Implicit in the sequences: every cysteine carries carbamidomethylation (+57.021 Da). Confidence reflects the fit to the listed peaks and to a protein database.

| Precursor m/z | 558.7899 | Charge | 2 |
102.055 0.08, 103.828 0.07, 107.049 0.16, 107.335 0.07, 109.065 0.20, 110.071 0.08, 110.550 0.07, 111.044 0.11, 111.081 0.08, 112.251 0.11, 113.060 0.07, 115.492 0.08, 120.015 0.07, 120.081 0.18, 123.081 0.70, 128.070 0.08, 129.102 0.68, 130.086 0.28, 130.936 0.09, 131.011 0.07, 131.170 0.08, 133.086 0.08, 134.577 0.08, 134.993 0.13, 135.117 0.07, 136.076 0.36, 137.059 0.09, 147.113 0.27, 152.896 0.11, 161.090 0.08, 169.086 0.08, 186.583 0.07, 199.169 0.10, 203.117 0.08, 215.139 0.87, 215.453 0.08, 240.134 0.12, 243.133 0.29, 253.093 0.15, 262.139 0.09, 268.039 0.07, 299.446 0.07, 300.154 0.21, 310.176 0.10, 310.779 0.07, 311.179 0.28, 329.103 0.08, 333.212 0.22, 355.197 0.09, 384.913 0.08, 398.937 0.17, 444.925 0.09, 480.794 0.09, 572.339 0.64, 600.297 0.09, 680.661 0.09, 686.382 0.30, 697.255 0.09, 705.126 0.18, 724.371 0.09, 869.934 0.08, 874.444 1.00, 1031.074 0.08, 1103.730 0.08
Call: LEGMNPAASVK (confidence 99%)
Modified residues: none
Monoisotopic mass: 1115.5645 Da
Error: +0.7 ppm
Explained intensity: 45%
Backbone bonds with an ion: 6 of 10
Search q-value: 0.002
Species: Synechocystis sp.
Neutral mass: 1115.565 Da
Order not fixed by the main ion series: L1-E2, P6-A8, S9-V10
Marked peaks:
147.113,y1
333.212,y3
572.339,y6
686.382,y7
874.444,y9
243.133,b2
300.154,b3
129.102,y1-H2O
130.086,y1-NH3
215.139,a2
240.134,int. PAA
102.055,immonium E

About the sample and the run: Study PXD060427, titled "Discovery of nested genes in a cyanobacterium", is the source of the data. Organism: Synechocystis sp. PCC 6803. The study combined ribosome profiling and deep proteomics to identify nested genes in the cyanobacterium Synechocystis sp. PCC 6803. FLAG-tagged proteins, including nested-gene products and their host-gene products, with sfGFP-FLAG as control, were expressed from a rhamnose-inducible plasmid and subjected to anti-FLAG co-immunoprecipitation in triplicate. Experimental condition: strain: PCC 6803; material: cells; genotype: wild type with plasmid pVZ322S expressing Slr1079-3xFLAG; treatment: bait: Slr1079-3xFLAG; time: 24 h after rhamnose induction; medium: CD medium (high-density cultivation); extract: anti-FLAG co-immunoprecipitation eluate. The digesting enzyme was trypsin. Note that the instrument was Q Exactive HF. Fragment m/z values are singly charged equivalents where a charge could be assigned, and as recorded otherwise.